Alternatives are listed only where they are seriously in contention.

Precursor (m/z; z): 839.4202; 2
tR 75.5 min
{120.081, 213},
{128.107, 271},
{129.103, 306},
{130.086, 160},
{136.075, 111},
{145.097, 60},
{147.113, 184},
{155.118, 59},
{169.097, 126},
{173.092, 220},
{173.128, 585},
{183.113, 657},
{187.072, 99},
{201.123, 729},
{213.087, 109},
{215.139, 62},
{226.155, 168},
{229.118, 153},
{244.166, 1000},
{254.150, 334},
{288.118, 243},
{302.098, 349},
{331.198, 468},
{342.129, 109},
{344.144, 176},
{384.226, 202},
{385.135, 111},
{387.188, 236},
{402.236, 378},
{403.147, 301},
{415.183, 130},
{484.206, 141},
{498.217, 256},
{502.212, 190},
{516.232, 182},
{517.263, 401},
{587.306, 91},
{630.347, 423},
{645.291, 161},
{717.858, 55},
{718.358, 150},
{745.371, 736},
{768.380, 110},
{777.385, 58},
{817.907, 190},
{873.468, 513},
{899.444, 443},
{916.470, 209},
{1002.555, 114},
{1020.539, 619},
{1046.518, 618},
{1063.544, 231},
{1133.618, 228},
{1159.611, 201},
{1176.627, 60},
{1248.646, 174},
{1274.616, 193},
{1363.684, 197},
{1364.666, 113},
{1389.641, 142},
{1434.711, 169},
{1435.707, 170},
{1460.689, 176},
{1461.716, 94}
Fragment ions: none made
Best candidate: none found

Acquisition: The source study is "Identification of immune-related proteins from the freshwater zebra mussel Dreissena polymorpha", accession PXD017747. The origin of the sample is Dreissena polymorpha. The peptides result from digestion with trypsin. Run on Q Exactive HF.